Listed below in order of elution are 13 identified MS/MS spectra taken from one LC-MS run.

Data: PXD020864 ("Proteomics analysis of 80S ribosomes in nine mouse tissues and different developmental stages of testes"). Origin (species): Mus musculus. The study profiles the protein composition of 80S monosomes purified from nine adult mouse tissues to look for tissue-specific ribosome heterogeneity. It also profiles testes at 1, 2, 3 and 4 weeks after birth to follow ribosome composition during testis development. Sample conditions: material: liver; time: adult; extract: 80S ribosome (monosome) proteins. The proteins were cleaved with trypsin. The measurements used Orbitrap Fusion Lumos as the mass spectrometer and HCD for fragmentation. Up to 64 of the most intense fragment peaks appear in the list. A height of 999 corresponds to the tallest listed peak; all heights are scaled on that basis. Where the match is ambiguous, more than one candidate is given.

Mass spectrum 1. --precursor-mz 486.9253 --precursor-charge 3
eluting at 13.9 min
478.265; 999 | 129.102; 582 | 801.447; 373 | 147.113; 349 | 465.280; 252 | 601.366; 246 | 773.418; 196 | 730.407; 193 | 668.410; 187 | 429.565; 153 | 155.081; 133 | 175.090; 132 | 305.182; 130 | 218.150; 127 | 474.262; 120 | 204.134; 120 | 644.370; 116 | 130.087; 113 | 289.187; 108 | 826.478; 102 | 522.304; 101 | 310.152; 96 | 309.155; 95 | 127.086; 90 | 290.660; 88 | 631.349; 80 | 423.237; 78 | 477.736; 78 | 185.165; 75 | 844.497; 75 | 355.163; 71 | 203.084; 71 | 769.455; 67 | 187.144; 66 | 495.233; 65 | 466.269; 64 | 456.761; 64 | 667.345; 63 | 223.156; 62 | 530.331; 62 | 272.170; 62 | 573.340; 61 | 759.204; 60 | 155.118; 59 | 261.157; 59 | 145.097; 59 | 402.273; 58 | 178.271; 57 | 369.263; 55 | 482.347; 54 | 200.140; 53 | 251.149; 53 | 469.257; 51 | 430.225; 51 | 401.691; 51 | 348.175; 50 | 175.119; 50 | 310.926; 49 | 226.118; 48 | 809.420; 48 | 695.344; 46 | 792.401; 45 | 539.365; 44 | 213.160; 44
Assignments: y1 at 147.113 | y5^2 at 290.660 | y6 at 695.344 | y6^2 at 348.175 | y11^3 at 429.565 | b3 at 310.152 | b4 at 423.237 | b5 at 522.304 | y1-H2O at 129.102 | y1-NH3 at 130.087 | b2-H2O at 155.081 | a2 at 145.097
Suggested sequence: TAHIVLEDGTKM(ox)K
ID confidence: good
Other possibilities: none found
Monoisotopic mass: 1457.7548 Da
Protein: Carbamoyl-phosphate synthase [ammonia], mitochondrial (Cps1, Q8C196)
Species: Mus musculus
Likely co-fragmented peptide: RVLLGETGK (2+, m/z 486.79): y2 at 204.134 | y3 at 305.182 | b3 at 369.263 | b4 at 482.347 | b5 at 539.365 | b6 at 668.410 | b7 at 769.455 | b8 at 826.478

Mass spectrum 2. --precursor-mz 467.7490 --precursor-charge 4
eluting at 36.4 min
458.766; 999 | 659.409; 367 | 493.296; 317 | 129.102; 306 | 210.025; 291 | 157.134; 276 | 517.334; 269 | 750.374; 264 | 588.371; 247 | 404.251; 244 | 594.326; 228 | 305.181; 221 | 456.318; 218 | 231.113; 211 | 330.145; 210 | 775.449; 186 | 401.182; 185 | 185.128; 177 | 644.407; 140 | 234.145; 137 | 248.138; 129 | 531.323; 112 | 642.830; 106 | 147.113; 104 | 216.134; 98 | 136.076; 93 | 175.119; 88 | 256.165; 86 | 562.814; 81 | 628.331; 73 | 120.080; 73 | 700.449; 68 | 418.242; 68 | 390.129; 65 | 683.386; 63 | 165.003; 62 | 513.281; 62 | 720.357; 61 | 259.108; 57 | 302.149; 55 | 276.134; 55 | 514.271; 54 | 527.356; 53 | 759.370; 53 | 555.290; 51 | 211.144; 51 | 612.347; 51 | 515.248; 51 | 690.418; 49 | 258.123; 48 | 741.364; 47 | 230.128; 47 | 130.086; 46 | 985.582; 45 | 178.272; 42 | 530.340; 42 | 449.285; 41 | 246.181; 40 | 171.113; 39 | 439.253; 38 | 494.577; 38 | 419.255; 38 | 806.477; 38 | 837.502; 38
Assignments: y1 at 175.119 | y5 at 530.340 | y7 at 700.449 | y8 at 837.502 | y8^2 at 419.255 | y11^2 at 562.814 | y12^2 at 642.830 | y15^2 at 750.374 | b2 at 185.128 | b3 at 256.165 | y15-H2O^2 at 741.364 | a2 at 157.134
Suggested sequence: ALALGGTC(cam)TGEHGIGLGKR
ID confidence: firm
Other possibilities: none found
Monoisotopic mass: 1866.9734 Da
Protein: Probable D-lactate dehydrogenase, mitochondrial (Ldhd, Q7TNG8)
Species: Mus musculus
Likely co-fragmented peptide: QFAALVASK (2+, m/z 467.77): y1 at 147.113 | y2 at 234.145 | b2 at 276.134 | y3 at 305.181 | y4 at 404.251 | y5 at 517.334 | y6 at 588.371 | y7 at 659.409 | y8 at 806.477

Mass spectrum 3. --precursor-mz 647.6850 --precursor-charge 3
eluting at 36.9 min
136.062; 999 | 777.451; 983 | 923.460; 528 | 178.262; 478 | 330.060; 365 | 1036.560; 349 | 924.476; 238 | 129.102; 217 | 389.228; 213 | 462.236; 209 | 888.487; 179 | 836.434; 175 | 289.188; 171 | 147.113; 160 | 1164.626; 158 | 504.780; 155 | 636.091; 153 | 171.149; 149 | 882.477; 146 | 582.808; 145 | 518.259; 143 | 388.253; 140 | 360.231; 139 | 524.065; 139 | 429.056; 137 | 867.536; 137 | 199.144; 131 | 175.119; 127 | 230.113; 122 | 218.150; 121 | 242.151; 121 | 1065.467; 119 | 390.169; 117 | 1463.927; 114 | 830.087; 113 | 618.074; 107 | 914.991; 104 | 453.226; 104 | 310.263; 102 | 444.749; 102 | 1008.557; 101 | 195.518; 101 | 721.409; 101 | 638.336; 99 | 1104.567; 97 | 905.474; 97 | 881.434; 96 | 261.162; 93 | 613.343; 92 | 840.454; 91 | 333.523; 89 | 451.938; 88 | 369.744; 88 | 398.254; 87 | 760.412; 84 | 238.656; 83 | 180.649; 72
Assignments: y1 at 147.113 | y6 at 777.451 | y6^2 at 389.228 | b2 at 242.151 | b3 at 398.254 | b6 at 721.409 | b7 at 836.434 | b8 at 923.460 | b8^2 at 462.236 | b9 at 1036.560 | b10 at 1164.626 | b10^2 at 582.808 | y1-H2O at 129.102 | y6-NH3 at 760.412 | y7-NH3 at 888.487 | y7-NH3^2 at 444.749 | y15-H2O^2 at 905.474 | b8-H2O^2 at 453.226 | a9 at 1008.557 | int(PYE) at 390.169
Suggested sequence: IQRPPEDSIQPYEKIK
ID confidence: firm
Other possibilities: none found
Monoisotopic mass: 1940.0367 Da
Protein: UTP--glucose-1-phosphate uridylyltransferase (Ugp2, Q91ZJ5)
Species: Mus musculus

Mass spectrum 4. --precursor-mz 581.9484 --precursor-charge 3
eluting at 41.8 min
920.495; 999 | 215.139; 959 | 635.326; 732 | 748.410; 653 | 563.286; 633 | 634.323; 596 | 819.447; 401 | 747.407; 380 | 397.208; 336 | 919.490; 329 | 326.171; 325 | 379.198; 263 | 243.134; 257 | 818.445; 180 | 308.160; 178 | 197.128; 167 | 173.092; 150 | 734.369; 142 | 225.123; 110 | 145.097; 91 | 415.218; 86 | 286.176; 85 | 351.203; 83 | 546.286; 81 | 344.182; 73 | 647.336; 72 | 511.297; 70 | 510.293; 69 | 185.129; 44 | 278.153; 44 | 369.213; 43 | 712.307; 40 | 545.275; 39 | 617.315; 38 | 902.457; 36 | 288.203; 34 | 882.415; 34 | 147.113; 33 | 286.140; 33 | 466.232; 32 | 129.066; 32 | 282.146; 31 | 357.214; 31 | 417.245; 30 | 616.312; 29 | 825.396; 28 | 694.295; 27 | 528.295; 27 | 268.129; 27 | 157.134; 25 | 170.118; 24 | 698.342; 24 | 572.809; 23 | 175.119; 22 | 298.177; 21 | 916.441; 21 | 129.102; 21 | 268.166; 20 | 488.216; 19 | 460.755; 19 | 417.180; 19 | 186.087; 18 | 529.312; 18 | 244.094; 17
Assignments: y1 at 175.119 | y2 at 288.203 | y3 at 417.245 | y4 at 546.286 | y5 at 647.336 | y6 at 734.369 | b2 at 244.094 | b6 at 712.307 | b7 at 825.396 | b8 at 882.415 | b6-H2O at 694.295
Suggested sequence: NEVHTMLGQSTEEIR
ID confidence: good
Other possibilities: none found
Monoisotopic mass: 1742.8257 Da
Protein: Apolipoprotein E (Apoe, P08226)
Species: Mus musculus
Likely co-fragmented peptide: EITALAPSTMK (2+, m/z 581.31): y1 at 147.113 | b2 at 243.134 | y2 at 278.153 | b3 at 344.182 | y3 at 379.198 | b4 at 415.218 | y4 at 466.232 | y5 at 563.286 | y6 at 634.323 | y7 at 747.407 | y8 at 818.445 | y9 at 919.490

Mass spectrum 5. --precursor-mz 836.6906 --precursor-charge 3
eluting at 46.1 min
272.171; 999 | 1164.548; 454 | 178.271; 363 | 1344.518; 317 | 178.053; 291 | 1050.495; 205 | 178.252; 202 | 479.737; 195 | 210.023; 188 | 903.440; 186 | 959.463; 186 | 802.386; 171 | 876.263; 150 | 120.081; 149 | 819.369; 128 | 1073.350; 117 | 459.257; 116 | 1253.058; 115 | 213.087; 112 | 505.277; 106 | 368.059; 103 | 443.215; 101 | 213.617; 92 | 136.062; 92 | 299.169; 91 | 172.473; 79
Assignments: y2 at 272.171 | y11 at 1344.518 | b7 at 802.386 | b8 at 903.440 | b9 at 1050.495 | b10 at 1164.548 | b2-NH3^2 at 120.081 | b8-H2O^2 at 443.215 | int(PD) at 213.087
Suggested sequence: RVSVC(cam)AETFNPDEEEEDNDPR
ID confidence: good
Other possibilities: none found
Monoisotopic mass: 2507.0507 Da
Protein: cAMP-dependent protein kinase type II-alpha regulatory subunit (Prkar2a, P12367)
Species: Mus musculus

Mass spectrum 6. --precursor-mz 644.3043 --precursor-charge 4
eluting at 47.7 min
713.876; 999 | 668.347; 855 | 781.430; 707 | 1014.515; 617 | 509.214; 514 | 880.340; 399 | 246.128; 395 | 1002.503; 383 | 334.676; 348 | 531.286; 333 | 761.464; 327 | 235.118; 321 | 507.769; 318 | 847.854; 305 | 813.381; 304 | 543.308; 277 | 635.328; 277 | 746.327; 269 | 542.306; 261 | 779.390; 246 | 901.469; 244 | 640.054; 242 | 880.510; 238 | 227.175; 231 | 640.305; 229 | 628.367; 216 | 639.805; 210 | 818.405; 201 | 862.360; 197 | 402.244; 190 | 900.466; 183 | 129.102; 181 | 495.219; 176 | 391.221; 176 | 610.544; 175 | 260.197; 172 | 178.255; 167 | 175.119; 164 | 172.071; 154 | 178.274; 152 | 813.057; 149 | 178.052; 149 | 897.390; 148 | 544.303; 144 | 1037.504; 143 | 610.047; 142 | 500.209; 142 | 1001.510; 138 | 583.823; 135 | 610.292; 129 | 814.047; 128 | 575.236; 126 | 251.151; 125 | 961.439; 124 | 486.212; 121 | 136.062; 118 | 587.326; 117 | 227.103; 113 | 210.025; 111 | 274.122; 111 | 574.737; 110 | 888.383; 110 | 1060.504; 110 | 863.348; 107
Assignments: y1 at 175.119 | y3 at 402.244 | y4 at 531.286 | y5 at 668.347 | y5^2 at 334.676 | y6 at 781.430 | y6^2 at 391.221 | y7 at 880.510 | y10^2 at 583.823 | y12^2 at 713.876 | y13^2 at 779.390 | y21^3 at 813.057 | b2 at 235.118 | b9^2 at 509.214 | b10^2 at 574.737 | b15^2 at 847.854 | b16^2 at 897.390 | b8-H2O at 862.360 | b8-NH3 at 863.348 | b9-H2O^2 at 500.209 | b16-H2O^2 at 888.383 | precursor-H2O^4 at 639.805 | precursor-NH3^4 at 640.054 | int(PE) at 227.103 | int(IH) at 251.151 | b10^2 13C at 575.236 | precursor-NH3^4 13C at 640.305
Suggested sequence: HPEMADQAHMPYTNAVIHEVQR
ID confidence: firm
Other possibilities: none found
Monoisotopic mass: 2573.1904 Da

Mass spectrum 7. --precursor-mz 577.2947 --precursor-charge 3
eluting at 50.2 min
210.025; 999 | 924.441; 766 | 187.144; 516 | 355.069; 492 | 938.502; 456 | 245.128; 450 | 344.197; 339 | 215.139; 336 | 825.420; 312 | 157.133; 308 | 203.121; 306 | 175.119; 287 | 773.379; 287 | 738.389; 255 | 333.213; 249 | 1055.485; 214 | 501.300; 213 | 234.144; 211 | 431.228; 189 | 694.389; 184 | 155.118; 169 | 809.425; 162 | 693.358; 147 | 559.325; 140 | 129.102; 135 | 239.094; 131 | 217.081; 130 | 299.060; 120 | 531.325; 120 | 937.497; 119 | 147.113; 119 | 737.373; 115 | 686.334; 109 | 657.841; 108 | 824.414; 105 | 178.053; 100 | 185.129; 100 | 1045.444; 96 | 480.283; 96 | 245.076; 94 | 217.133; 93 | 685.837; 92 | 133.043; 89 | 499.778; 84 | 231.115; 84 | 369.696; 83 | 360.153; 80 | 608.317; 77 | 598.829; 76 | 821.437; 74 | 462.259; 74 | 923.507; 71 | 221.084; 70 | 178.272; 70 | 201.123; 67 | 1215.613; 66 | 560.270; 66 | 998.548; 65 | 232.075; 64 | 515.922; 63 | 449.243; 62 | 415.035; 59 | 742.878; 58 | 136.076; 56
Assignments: y1 at 147.113 | y4 at 501.300 | y7 at 923.507 | y7^2 at 462.259 | y9 at 1215.613 | y9^2 at 608.317 | y10^2 at 657.841 | y11^2 at 693.358 | y12^2 at 773.379 | y12^3 at 515.922 | b2 at 185.129 | y1-H2O at 129.102 | a2 at 157.133 | Imm-C(cam) at 133.043 | Imm-Y at 136.076
Suggested sequence: ALC(cam)AVYEHWVPKEK
ID confidence: good
Other possibilities: none found
Monoisotopic mass: 1728.8658 Da
Protein: UDP-glucose 6-dehydrogenase (Ugdh, O70475)
Species: Mus musculus
Likely co-fragmented peptide: VMDDYSVIGR (2+, m/z 577.78): y1 at 175.119 | b2 at 231.115 | y5 at 531.325 | y6 at 694.389 | y8 at 924.441 | y9 at 1055.485

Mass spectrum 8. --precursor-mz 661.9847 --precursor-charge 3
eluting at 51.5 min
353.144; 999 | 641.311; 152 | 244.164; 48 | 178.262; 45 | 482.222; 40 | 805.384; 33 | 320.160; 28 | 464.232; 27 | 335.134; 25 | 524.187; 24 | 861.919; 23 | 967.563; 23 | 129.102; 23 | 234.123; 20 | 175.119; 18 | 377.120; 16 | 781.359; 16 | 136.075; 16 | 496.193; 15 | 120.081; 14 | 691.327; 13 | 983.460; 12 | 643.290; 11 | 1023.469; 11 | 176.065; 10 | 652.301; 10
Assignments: y1 at 175.119 | y11^2 at 691.327 | y13^2 at 805.384 | y14^2 at 861.919 | a2 at 234.123 | Imm-F at 120.081 | Imm-Y at 136.075
Suggested sequence: NFILDQC(cam)NVYNSGQRR
ID confidence: good
Other possibilities: none found
Monoisotopic mass: 1982.9381 Da
Protein: Heterogeneous nuclear ribonucleoprotein U-like protein 2 (Hnrnpul2, Q00PI9)
Species: Mus musculus

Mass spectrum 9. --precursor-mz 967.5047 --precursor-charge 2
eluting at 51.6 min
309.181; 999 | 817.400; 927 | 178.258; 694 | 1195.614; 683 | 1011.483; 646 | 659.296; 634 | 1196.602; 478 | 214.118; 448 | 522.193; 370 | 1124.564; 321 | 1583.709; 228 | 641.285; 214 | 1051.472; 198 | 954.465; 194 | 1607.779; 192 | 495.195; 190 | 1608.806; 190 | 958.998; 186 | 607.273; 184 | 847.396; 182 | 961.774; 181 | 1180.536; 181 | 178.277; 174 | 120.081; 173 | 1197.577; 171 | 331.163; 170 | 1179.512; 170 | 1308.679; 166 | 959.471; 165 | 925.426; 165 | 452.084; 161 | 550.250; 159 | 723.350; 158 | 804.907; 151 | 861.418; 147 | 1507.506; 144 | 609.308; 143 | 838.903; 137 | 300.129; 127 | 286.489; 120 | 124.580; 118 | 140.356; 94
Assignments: y5 at 550.250 | y6 at 607.273 | y8 at 817.400 | y9 at 954.465 | y10 at 1011.483 | y11 at 1124.564 | y12 at 1195.614 | y13 at 1308.679 | y17 at 1607.779 | b2 at 214.118 | b7-NH3 at 609.308 | precursor-NH3^2 at 958.998 | int(NGGA) at 300.129
Suggested sequence: VNINGGAIALGHPLGASGC(cam)R
ID confidence: firm
Other possibilities: none found
Monoisotopic mass: 1932.9952 Da
Protein: Acetyl-Coenzyme A acetyltransferase 3 (Acat3, Q80X81)
Species: Mus musculus

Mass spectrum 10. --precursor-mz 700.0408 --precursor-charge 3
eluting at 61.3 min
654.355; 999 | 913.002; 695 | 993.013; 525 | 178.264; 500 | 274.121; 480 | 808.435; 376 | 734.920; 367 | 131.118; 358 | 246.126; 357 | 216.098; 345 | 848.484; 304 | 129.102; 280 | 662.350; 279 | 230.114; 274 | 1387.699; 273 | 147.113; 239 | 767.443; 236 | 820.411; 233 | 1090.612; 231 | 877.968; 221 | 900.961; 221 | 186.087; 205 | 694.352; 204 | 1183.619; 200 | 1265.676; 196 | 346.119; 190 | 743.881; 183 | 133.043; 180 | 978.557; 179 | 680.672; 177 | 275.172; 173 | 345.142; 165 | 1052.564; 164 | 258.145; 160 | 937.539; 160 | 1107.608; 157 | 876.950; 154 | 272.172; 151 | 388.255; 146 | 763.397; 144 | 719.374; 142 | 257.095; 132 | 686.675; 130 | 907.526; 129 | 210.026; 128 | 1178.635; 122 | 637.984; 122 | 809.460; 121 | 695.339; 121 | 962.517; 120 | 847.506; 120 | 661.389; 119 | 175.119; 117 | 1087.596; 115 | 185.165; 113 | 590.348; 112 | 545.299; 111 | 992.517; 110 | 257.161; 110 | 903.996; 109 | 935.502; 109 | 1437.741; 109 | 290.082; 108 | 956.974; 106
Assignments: y1 at 147.113 | y2 at 275.172 | y3 at 388.255 | y7 at 847.506 | y8 at 962.517 | y9 at 1090.612 | y13^2 at 734.920 | y15^2 at 848.484 | y16^2 at 913.002 | y17^2 at 993.013 | y17^3 at 662.350 | b2 at 274.121 | y1-H2O at 129.102 | y2-H2O at 257.161 | y2-NH3 at 258.145 | y16-H2O^2 at 903.996 | a2 at 246.126 | Imm-C(cam) at 133.043
Suggested sequence: LC(cam)ENIAGHLKDAQLFIQK
ID confidence: firm
Other possibilities: none found
Monoisotopic mass: 2097.1041 Da
Likely co-fragmented peptide: ANC(cam)IDSTASAEAVFASEVKK (3+, m/z 700.01): b2 at 186.087 | b3 at 346.119 | y5 at 590.348 | y6 at 661.389 | y8 at 907.526 | y9 at 978.557 | y10 at 1107.608 | y11 at 1178.635 | y12 at 1265.676

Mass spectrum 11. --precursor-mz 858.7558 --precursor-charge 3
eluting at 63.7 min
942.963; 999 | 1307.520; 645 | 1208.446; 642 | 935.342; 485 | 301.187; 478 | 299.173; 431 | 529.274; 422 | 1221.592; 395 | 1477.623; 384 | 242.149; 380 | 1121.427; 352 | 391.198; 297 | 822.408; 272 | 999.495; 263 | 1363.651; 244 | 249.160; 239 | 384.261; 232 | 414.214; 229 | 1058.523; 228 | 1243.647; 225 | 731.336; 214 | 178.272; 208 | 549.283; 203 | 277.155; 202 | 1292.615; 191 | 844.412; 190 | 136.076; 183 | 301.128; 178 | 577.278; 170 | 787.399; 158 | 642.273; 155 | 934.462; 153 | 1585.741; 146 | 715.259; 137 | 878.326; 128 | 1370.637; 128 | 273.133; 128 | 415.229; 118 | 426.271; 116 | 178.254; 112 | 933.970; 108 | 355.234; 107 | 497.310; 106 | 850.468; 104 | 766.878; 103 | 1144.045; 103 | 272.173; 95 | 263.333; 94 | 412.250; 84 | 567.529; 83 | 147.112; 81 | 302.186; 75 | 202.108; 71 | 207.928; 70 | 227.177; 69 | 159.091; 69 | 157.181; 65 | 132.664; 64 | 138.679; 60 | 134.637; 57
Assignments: y1 at 147.112 | y3 at 301.187 | y4 at 415.229 | y12 at 1243.647 | y16^2 at 822.408 | y19^2 at 942.963 | y20^2 at 999.495 | b2 at 277.155 | b3 at 391.198 | b4 at 577.278 | y6-H2O^2 at 299.173 | a2 at 249.160 | a4 at 549.283 | int(LNW) at 414.214 | Imm-Y at 136.076 | Imm-W at 159.091
Suggested sequence: YLNWLPGSPSSEPGKSC(cam)VSLNPGK
ID confidence: good
Other possibilities: none found
Monoisotopic mass: 2573.2584 Da
Protein: Macrophage mannose receptor 1 (Mrc1, Q61830)
Species: Mus musculus

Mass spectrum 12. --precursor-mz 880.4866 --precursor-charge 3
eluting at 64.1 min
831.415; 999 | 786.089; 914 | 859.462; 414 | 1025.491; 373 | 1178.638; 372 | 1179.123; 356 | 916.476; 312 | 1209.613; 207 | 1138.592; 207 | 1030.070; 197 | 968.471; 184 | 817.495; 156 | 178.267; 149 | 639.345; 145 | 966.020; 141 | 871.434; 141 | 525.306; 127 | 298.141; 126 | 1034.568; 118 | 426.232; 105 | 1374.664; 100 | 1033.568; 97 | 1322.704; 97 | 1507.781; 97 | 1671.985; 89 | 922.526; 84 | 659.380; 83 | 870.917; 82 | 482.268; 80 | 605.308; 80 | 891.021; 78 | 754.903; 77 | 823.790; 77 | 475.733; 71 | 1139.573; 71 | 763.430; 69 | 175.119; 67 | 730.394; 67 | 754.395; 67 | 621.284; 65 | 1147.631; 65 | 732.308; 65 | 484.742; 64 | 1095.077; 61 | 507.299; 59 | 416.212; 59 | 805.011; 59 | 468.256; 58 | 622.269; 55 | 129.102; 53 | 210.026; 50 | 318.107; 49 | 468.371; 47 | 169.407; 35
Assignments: y1 at 175.119 | y6 at 621.284 | y8 at 831.415 | y8^2 at 416.212 | y9 at 968.471 | y9^2 at 484.742 | y10 at 1025.491 | y11 at 1138.592 | y12 at 1209.613 | y12^2 at 605.308 | y13 at 1322.704 | y16 at 1507.781 | y16^2 at 754.395 | y18^2 at 859.462 | y19^2 at 916.476 | y20^2 at 966.020 | y21^2 at 1030.070 | y24^2 at 1178.638 | y24^3 at 786.089 | y25^3 at 823.790 | b9 at 922.526 | b14^2 at 659.380 | b18 at 1671.985 | y9-H2O^2 at 475.733 | int(PAE) at 298.141 | int(PAEKV) at 525.306 | int(PAEKVN) at 639.345 | y16^2 13C at 754.903
Suggested sequence: LGIPAEKVNPLGGAIALGHPLGC(cam)TGAR
ID confidence: firm
Other possibilities: none found
Monoisotopic mass: 2638.4377 Da

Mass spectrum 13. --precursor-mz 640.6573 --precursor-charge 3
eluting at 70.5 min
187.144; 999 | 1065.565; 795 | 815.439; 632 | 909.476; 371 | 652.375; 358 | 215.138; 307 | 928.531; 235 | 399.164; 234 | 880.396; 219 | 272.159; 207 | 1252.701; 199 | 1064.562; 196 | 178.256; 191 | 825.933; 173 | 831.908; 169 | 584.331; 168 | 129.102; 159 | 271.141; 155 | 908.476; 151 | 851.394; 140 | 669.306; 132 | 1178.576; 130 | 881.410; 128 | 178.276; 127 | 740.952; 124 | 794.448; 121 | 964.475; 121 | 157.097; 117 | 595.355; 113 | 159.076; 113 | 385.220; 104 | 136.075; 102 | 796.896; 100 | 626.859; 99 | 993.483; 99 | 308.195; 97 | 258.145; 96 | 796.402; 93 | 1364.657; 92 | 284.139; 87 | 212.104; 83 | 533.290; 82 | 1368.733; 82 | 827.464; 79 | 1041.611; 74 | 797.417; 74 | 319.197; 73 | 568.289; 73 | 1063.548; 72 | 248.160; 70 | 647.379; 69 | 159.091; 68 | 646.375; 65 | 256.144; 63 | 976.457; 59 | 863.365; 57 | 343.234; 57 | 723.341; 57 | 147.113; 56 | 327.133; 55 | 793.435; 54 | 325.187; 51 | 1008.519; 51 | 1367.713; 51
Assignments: y1 at 147.113 | y7 at 851.394 | y8 at 964.475 | y9 at 1063.548 | y10 at 1178.576 | y11 at 1364.657 | y14^2 at 796.402 | y15^2 at 831.908 | b2 at 159.076 | b3 at 258.145 | y1-H2O at 129.102 | Imm-W at 159.091 | y14^2 13C at 796.896
Suggested sequence: TGVAGGLWDVLSC(cam)EEKAK
ID confidence: good
Other possibilities: none found
Monoisotopic mass: 1918.9459 Da
Protein: Macrophage mannose receptor 1 (Mrc1, Q61830)
Species: Mus musculus
Likely co-fragmented peptide: VGNPWDPNILYGPLHTK (3+, m/z 641.00): b2 at 157.097 | y2 at 248.160 | b3 at 271.141 | y3 at 385.220 | y5 at 595.355 | y6 at 652.375 | y7 at 815.439 | b8 at 880.396 | y8 at 928.531 | b9 at 993.483 | y9 at 1041.611 | y11 at 1252.701